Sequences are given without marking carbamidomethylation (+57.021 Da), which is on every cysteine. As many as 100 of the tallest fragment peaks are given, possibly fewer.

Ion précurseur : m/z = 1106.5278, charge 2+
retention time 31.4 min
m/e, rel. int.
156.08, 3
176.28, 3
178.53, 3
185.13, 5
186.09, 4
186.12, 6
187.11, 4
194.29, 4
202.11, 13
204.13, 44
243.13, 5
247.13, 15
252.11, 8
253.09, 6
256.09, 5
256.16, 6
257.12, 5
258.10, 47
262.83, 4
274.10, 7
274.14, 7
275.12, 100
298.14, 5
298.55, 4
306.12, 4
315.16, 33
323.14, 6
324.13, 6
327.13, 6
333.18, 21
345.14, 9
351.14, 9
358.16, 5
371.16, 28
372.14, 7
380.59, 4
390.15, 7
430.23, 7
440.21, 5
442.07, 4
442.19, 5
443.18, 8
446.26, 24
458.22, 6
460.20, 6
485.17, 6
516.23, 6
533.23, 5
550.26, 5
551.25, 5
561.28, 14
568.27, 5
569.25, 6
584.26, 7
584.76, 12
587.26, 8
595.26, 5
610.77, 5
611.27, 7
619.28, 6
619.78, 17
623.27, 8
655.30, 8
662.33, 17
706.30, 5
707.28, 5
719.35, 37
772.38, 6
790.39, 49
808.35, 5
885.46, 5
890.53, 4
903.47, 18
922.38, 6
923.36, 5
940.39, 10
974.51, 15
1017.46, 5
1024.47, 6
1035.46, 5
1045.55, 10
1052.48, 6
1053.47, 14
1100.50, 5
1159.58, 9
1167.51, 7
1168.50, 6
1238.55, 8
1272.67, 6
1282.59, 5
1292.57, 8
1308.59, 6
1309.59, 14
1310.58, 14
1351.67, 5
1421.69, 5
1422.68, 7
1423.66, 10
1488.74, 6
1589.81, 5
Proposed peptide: HHNAYTTN[Deamidated]LNAAIAGTDLEGK, 0.95
Mods: deamidation on N8
Theoretical neutral mass: 2211.0556 Da
Precursor mass error: -6.6 ppm
Bond coverage: 16 of 20
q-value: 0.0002
Protein: Superoxide dismutase (Fjoh_1129, A5FKV6)
Protein positions: 31-51
What each peak is: 185.13 (internal AI); 186.09 (internal NA); 186.12 (y2-H2O); 187.11 (y2-NH3); 204.13 (y2); 243.13 (internal LE); 247.13 (a2); 252.11 (internal HN); 256.09 (internal GTD-H2O); 256.16 (internal AAI); 257.12 (internal NAA); 274.10 (internal GTD); 275.12 (b2); 315.16 (y3-H2O); 323.14 (internal HNA); 333.18 (y3); 345.14 (internal AGTD); 358.16 (internal DLE); 371.16 (b3-H2O); 372.14 (b3-NH3); 442.19 (b4-H2O); 443.18 (b4-NH3); 446.26 (y4); 460.20 (b4); 561.28 (y5); 584.26 (b10++); 610.77 (b11-H2O++); 611.27 (b11-NH3++); 619.78 (b11++); 623.27 (b5); 655.30 (b12++); 662.33 (y6); 706.30 (b6-H2O); 707.28 (b6-NH3); 719.35 (y7); 772.38 (y8-H2O); 790.39 (y8); 885.46 (y9-H2O); 903.47 (y9); 922.38 (b8-H2O); 923.36 (b8-NH3); 940.39 (b8); 974.51 (y10); 1024.47 (b20-H2O++); 1035.46 (b9-H2O); 1045.55 (y11); 1053.47 (b9); 1159.58 (y12); 1167.51 (b10); 1238.55 (b11); 1272.67 (y13); 1292.57 (b12-NH3); 1309.59 (b12); 1310.58 (b12 isotope); 1422.68 (b13); 1488.74 (y15); 1589.81 (y16)

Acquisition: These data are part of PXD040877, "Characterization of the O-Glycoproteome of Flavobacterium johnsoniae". Species of origin: Flavobacterium johnsoniae UW101. Conditions of this sample: strain: UW101; material: soluble fraction; extract: SDS-PAGE gel bands, trypsin digest. The peptides come from proteins digested with trypsin. Spectrometer: Orbitrap Fusion Lumos.